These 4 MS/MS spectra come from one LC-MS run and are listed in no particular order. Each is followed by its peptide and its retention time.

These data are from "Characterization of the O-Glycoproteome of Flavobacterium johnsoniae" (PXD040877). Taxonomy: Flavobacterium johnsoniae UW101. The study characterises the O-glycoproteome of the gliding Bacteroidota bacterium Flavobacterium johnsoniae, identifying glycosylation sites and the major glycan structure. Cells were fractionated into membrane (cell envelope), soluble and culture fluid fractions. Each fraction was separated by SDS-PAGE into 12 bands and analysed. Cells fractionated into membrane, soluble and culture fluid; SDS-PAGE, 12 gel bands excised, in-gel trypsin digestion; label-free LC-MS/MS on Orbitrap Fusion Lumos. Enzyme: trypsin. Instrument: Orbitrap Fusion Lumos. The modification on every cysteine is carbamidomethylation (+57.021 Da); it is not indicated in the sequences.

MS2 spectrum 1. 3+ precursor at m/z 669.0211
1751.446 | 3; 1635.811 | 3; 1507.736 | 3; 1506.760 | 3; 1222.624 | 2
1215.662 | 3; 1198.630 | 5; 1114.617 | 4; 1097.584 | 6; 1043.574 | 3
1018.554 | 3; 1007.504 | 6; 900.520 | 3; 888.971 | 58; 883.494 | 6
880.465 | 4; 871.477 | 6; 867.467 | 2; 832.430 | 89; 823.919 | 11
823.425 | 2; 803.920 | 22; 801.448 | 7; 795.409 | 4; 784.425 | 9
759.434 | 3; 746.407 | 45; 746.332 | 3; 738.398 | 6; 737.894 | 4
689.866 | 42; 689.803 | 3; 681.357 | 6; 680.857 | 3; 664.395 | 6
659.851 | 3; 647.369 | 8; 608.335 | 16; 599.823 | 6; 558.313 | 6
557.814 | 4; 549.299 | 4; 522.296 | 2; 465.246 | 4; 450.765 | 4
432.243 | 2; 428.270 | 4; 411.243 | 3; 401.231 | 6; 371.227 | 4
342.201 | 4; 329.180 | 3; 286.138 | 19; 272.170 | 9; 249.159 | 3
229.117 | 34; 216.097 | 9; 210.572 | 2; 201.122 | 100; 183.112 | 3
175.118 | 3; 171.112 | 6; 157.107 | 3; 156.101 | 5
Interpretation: DIIGDIYTAE[+14.0157]VHHVRPR, probability 90%
Identified fragments: 157.107 -> y1-H2O, 171.112 -> int(IG), 175.118 -> y1, 201.122 -> a2, 229.117 -> b2, 272.170 -> y2, 286.138 -> int(IGD), 342.201 -> b3, 401.231 -> y6²⁺, 411.243 -> y3-NH3, 428.270 -> y3, 450.765 -> y7²⁺, 522.296 -> y8²⁺, 549.299 -> y9-NH3²⁺, 557.814 -> y9²⁺, 599.823 -> y10-NH3²⁺, 608.335 -> y10²⁺, 647.369 -> y5-NH3, 664.395 -> y5, 680.857 -> y11-H2O²⁺, 681.357 -> y11-NH3²⁺, 689.866 -> y11²⁺, 737.894 -> y12-NH3²⁺, 738.398 -> y12-NH3²⁺ 13C, 746.407 -> y12²⁺, 784.425 -> y6-NH3, 795.409 -> y13-NH3²⁺, 801.448 -> y6, 803.920 -> y13²⁺, 823.425 -> y14-H2O²⁺, 823.919 -> y14-NH3²⁺, 832.430 -> y14²⁺, 880.465 -> y15-NH3²⁺, 883.494 -> y7-NH3, 888.971 -> y15²⁺, 900.520 -> y7, 1043.574 -> y8, 1097.584 -> y9-NH3, 1114.617 -> y9, 1198.630 -> y10-NH3, 1215.662 -> y10
tR = 37.2 min

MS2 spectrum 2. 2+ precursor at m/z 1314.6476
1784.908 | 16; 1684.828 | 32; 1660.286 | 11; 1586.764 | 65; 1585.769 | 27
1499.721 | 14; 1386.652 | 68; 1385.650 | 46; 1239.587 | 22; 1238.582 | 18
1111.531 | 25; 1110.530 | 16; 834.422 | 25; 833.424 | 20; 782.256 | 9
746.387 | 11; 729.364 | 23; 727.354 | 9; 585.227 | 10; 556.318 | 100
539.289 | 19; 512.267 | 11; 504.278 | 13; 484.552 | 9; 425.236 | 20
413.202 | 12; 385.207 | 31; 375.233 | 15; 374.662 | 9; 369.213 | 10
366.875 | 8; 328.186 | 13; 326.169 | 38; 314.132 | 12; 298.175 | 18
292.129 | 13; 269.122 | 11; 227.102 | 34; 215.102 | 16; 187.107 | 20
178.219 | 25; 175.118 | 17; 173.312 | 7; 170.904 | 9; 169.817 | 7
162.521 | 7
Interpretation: DVIGFSPEVVSIFQNYSW[+3.9949]PGNLR, probability 90%
Identified fragments: 175.118 -> y1, 187.107 -> a2, 215.102 -> b2, 227.102 -> int(PE), 269.122 -> int(PGN), 292.129 -> int(GFS), 314.132 -> int(SPE), 326.169 -> int(PEV), 328.186 -> b3, 385.207 -> b4, 413.202 -> int(SPEV), 425.236 -> int(PEVV), 512.267 -> int(PEVVS), 539.289 -> y5-NH3, 556.318 -> y5, 729.364 -> y6-NH3, 746.387 -> y6, 833.424 -> y7, 1110.530 -> y9, 1238.582 -> y10, 1239.587 -> y10 13C, 1385.650 -> y11, 1386.652 -> y11 13C, 1585.769 -> y13, 1684.828 -> y14
tR = 52.4 min

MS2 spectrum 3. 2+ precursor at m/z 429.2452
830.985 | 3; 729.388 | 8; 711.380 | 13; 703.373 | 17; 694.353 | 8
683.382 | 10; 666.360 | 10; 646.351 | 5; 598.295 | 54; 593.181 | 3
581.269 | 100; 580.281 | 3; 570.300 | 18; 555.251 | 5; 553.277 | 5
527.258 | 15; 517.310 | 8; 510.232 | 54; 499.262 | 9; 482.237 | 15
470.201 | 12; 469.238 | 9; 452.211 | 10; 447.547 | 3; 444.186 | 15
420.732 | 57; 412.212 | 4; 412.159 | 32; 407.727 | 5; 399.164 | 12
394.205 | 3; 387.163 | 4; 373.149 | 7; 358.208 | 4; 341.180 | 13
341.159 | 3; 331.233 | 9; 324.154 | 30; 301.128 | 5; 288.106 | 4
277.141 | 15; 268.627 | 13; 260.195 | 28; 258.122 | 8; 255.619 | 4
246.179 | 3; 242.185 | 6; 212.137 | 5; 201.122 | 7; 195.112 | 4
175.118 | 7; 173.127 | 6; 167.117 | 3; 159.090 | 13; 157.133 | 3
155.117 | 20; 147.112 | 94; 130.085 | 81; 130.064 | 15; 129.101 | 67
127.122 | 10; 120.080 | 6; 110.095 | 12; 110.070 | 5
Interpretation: [+26.0157]-KGEWALK, probability 90%
Identified fragments: 127.122 -> a1, 129.101 -> y1-H2O, 130.085 -> y1-NH3, 147.112 -> y1, 155.117 -> b1, 159.090 -> immonium W, 195.112 -> b2-NH3, 212.137 -> b2, 242.185 -> y2-H2O, 255.619 -> b4-NH3²⁺, 258.122 -> int(WA), 260.195 -> y2, 324.154 -> b3-NH3, 331.233 -> y3, 341.180 -> b3, 373.149 -> int(GEW), 387.163 -> int(EWA), 420.732 -> precursor-NH3²⁺, 444.186 -> int(GEWA), 499.262 -> a4, 510.232 -> b4-NH3, 517.310 -> y4, 527.258 -> b4, 570.300 -> a5, 580.281 -> b5-H2O, 581.269 -> b5-NH3, 598.295 -> b5, 646.351 -> y5, 683.382 -> a6, 694.353 -> b6-NH3, 703.373 -> y6, 711.380 -> b6
tR = 24.6 min

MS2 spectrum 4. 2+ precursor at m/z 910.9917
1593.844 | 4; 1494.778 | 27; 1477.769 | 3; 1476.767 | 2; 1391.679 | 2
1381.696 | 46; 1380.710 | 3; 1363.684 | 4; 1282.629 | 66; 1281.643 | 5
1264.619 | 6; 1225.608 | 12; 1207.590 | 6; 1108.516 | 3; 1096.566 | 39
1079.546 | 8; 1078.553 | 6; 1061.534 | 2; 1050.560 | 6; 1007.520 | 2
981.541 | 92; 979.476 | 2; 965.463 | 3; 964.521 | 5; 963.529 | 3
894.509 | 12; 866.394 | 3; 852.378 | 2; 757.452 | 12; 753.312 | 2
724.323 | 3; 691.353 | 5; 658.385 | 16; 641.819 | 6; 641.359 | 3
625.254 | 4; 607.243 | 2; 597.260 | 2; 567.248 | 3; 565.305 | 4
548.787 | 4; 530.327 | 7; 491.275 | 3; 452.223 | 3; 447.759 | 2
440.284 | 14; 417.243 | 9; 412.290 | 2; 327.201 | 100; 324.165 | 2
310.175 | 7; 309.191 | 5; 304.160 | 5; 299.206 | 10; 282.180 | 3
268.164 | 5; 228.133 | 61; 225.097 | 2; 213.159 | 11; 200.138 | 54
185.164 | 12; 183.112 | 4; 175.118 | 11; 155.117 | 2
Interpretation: NLVIVGEN[+0.9840]SHVQIIER, probability 99%
Identified fragments: 175.118 -> y1, 185.164 -> int(LV-CO), 200.138 -> a2, 213.159 -> int(LV), 225.097 -> int(SH), 228.133 -> b2, 299.206 -> a3, 304.160 -> y2, 309.191 -> b3-H2O, 310.175 -> b3-NH3, 324.165 -> int(SHV), 327.201 -> b3, 412.290 -> a4, 417.243 -> y3, 440.284 -> b4, 452.223 -> int(SHVQ), 491.275 -> y8²⁺, 530.327 -> y4, 548.787 -> y9²⁺, 641.359 -> y5-NH3, 641.819 -> y11²⁺, 658.385 -> y5, 691.353 -> y12²⁺, 757.452 -> y6, 894.509 -> y7, 963.529 -> y8-H2O, 964.521 -> y8-NH3, 981.541 -> y8, 1078.553 -> y9-H2O, 1079.546 -> y9-NH3, 1096.566 -> y9, 1207.590 -> y10-H2O, 1225.608 -> y10, 1264.619 -> y11-H2O, 1282.629 -> y11, 1363.684 -> y12-H2O, 1381.696 -> y12, 1476.767 -> y13-H2O, 1477.769 -> y13-NH3, 1494.778 -> y13, 1593.844 -> y14
tR = 34.5 min